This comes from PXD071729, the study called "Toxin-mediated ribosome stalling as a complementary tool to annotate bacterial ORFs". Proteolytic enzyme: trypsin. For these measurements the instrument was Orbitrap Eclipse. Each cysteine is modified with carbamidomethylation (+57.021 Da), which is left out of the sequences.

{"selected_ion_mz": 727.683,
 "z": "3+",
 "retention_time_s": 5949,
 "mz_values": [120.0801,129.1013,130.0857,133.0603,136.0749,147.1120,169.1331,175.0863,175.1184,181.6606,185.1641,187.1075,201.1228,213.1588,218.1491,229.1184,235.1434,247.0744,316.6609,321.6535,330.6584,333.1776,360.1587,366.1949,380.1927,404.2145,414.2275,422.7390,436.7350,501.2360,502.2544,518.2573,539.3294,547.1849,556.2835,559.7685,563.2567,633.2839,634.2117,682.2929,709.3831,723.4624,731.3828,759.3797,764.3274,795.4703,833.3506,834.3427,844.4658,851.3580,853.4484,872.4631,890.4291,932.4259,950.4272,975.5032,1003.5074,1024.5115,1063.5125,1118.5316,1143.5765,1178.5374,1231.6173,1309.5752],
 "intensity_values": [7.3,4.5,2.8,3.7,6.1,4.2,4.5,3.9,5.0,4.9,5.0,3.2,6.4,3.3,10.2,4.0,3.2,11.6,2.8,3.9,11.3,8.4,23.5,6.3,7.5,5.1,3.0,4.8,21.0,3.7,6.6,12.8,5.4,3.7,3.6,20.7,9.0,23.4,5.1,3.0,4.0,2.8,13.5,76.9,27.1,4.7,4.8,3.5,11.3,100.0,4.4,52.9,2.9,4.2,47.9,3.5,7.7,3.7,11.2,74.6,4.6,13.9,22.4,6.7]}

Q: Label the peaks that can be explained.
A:
147.1120: y1 +K
218.1491: y2 +A
333.1776: y3 +D
404.2145: y4 +A
518.2573: y5 +N
633.2839: y6 +D
764.3274: y7 +M
851.3580: y8 +S
950.4272: y9 +V
1063.5125: y10 +L
1178.5374: y11 +D
1309.5752: y12 +M
563.2567: b5
330.6584: b6^2+ +P
759.3797: b7 +V
380.1927: b7^2+
872.4631: b8 +I
436.7350: b8^2+
1003.5074: b9 +M
502.2544: b9^2+
1118.5316: b10 +D
559.7685: b10^2+
1231.6173: b11 +L
129.1013: y1-H2O
130.0857: y1-NH3
201.1228: y2-NH3
501.2360: y5-NH3
833.3506: y8-H2O
321.6535: b6-H2O^2+
731.3828: a7
844.4658: a8
975.5032: a9
185.1641: int VI-CO
187.1075: int VS
213.1588: int VI
229.1184: int DL
247.0744: int MD
360.1587: int IMD
556.2835: int PVIMD
120.0801: F immonium

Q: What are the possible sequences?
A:
  FRDGSPVIMDLVSMDNADAK: 99%

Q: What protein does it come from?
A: Cell division protein SepF (sepF, P9WGJ5), residues 148 to 167.